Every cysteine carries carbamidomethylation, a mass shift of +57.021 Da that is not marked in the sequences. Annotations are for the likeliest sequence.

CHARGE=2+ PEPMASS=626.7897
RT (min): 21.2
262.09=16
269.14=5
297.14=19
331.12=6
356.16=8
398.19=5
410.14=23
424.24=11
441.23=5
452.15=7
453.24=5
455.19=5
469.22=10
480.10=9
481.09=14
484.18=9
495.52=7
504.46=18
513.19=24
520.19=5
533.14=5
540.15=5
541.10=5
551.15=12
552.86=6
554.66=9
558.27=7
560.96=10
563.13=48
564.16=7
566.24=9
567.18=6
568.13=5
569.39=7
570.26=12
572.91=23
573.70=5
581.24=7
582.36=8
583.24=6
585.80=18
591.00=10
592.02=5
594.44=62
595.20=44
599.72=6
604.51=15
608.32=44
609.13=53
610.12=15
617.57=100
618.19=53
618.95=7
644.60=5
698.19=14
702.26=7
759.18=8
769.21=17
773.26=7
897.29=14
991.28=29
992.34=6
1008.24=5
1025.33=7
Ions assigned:
262.09,y2 +SR
480.10,y3 +W[Dioxidation]
551.15,y4 +A
698.19,y5 +M[Oxidation]
769.21,y6 +A
897.29,y7 +Q
1025.33,y8 +Q
513.19,y8²⁺
570.26,y9²⁺ +N
356.16,b3 +INQ
484.18,b4 +Q
702.26,b6 +AM[Oxidation]
773.26,b7 +A
991.28,b8 +W[Dioxidation]
533.14,y4-H2O
1008.24,y8-NH3
617.57,p-H2O²⁺
992.34,b8 iso1
Peptide call: INQQAM[Oxidation]AW[Dioxidation]SR
Assignment confidence: 90%
Other candidates: none in contention
Elemental formula: C51H81N17O18S; Mass error: -1.4 ppm; Bond coverage: 8 of 9; Observed mass: 1251.565 Da; Order not fixed by the main ion series: S9-R10

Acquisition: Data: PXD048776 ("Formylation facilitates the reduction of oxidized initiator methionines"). Taxonomy: Escherichia coli. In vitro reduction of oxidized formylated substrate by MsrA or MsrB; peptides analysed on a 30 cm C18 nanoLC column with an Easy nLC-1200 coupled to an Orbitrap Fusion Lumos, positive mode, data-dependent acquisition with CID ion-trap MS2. Conditions of this sample: method: C18 nanoLC, Orbitrap Fusion Lumos, positive mode, DDA CID. The digestion used trypsin. Fragmentation = CID. Fragment masses are of low resolution, good to about 0.5 m/z.